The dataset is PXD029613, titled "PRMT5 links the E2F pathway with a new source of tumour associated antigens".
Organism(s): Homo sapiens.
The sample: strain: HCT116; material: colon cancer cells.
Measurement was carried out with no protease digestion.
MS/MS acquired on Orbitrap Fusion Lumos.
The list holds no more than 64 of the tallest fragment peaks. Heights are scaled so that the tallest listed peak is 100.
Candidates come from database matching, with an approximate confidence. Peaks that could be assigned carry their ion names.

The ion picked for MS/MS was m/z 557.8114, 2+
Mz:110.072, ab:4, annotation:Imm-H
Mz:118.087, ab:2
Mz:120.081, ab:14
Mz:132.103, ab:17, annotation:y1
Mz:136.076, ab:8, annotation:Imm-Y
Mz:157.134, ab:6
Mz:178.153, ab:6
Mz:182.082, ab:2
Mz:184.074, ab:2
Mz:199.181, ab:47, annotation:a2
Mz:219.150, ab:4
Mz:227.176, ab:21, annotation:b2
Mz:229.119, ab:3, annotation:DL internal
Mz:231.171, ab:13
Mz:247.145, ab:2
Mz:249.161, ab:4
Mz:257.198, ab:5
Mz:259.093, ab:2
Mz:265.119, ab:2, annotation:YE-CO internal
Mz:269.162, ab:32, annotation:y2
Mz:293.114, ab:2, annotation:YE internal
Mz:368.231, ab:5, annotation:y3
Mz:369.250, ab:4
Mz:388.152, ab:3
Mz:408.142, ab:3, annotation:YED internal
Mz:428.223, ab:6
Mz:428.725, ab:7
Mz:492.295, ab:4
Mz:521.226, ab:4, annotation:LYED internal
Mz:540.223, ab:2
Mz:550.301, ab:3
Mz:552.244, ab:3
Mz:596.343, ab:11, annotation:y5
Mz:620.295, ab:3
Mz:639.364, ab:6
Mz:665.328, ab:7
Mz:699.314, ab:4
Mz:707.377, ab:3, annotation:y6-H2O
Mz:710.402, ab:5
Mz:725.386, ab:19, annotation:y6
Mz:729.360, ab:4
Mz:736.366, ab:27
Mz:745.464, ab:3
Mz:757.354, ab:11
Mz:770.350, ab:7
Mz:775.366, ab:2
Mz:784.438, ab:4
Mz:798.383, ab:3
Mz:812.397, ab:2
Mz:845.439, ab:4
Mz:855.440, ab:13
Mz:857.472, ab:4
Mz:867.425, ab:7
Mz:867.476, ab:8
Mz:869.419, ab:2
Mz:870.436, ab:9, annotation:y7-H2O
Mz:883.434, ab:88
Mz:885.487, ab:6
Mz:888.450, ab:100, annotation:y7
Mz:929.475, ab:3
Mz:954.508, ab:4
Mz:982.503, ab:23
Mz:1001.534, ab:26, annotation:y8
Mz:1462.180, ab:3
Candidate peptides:
- ILYEDLVHI, 0.99
Calculated monoisotopic mass: 1113.6070 Da
Matched intensity: 48%
From protein: Protein FAM171A2 (FAM171A2, A8MVW0)
Location: 133-141
Precursor neutral mass: 1113.608 Da